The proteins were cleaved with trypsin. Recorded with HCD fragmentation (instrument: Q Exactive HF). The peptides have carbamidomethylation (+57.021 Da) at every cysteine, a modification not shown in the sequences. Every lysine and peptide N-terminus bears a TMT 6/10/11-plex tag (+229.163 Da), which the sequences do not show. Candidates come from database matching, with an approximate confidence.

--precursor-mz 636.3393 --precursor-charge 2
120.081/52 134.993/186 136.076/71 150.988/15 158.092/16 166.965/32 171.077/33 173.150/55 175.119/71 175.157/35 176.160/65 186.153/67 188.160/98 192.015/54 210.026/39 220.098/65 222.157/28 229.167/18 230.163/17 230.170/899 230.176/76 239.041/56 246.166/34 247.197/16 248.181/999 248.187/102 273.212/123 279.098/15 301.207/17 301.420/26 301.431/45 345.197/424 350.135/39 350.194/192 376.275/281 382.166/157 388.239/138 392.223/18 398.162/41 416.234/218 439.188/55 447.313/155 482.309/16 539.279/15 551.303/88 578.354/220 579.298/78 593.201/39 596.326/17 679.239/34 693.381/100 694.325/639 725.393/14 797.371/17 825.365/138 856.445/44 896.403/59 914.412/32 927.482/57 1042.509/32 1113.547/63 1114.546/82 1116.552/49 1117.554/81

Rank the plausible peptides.
DAYDMAK
Probability correct: 99%

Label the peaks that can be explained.
376.275: y1 +K
447.313: y2 +A
578.354: y3 +M
693.381: y4 +D
856.445: y5 +Y
927.482: y6 +A
345.197: b1 +D
416.234: b2 +A
579.298: b3 +Y
694.325: b4 +D
825.365: b5 +M
896.403: b6 +A
388.239: a2
551.303: a3
797.371: a5
350.135: internal-AYD
136.076: immonium Y
230.170: whole tag